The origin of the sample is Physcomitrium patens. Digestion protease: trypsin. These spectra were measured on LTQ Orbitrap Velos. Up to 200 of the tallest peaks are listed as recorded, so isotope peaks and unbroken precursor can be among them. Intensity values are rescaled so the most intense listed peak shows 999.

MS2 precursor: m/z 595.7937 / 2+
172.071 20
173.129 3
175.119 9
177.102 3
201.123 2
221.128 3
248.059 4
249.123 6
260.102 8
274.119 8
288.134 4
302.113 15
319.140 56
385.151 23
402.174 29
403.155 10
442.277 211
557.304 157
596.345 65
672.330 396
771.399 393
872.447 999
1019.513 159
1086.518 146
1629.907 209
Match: NGFTVDDGPLR - 99%
Calculated monoisotopic mass: 1189.5728 Da
Intensity explained: 84%
Backbone bonds with an ion: 7 of 10
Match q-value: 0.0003
Taxon: Physcomitrium patens
Neutral mass: 1189.573 Da
Ions assigned:
- 175.119: y1+ +R
- 442.277: y4+ +GPL
- 557.304: y5+ +D
- 672.330: y6+ +D
- 771.399: y7+ +V
- 872.447: y8+ +T
- 1019.513: y9+ +F
- 172.071: b2+ +NG
- 319.140: b3+ +F
- 302.113: b3-NH3+
- 402.174: b4-H2O+
- 173.129: internal TV-CO
- 201.123: internal TV
- 221.128: internal FT-CO
- 249.123: internal FT